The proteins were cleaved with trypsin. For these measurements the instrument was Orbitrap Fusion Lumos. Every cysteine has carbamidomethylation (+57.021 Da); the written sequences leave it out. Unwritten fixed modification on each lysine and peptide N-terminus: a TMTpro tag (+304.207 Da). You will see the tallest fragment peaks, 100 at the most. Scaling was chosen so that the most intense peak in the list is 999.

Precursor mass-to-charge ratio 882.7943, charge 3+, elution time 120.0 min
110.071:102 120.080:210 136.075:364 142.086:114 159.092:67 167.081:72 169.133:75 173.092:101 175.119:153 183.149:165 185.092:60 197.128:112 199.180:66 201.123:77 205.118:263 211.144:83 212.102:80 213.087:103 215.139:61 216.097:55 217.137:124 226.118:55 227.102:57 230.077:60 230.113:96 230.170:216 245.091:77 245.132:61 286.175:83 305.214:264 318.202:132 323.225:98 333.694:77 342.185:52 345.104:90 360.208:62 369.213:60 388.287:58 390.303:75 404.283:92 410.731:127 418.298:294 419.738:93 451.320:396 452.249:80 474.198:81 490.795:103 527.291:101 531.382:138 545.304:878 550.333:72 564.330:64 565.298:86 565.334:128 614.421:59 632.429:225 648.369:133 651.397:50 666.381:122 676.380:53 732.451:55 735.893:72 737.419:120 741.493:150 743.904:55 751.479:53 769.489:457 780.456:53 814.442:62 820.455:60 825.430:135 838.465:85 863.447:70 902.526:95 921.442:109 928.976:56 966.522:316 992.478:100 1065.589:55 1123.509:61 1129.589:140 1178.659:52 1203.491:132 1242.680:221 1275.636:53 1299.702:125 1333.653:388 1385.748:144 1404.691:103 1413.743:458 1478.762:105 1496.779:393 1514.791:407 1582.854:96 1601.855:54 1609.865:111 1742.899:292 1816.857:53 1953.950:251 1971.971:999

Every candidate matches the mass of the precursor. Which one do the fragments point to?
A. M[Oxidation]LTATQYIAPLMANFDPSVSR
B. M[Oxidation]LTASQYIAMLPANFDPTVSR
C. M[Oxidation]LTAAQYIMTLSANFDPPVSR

The answer is A.

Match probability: 99%
Peak assignments: 545.304 [y5] | 1333.653 [y12] | 136.075 [immonium Y] | 966.522 [b6] | 305.214 [intact tag] | 1242.680 [b8] | 120.080 [immonium F] | 175.119 [y1] | 1129.589 [b7] | 648.369 [b3-H2O] | 565.334 [b2] | 666.381 [b3] | 737.419 [b4] | 921.442 [y8] | 1404.691 [y13] | 527.291 [y5-H2O] | 992.478 [y9] | 902.526 [b6-CH4SO] | 838.465 [b5] | 286.175 [internal LTA] | 474.198 [internal NFDP] | 452.249 [b1] | 1123.509 [y10] | 820.455 [b5-H2O] | 1065.589 [b7-CH4SO] | 342.185 [internal PLM]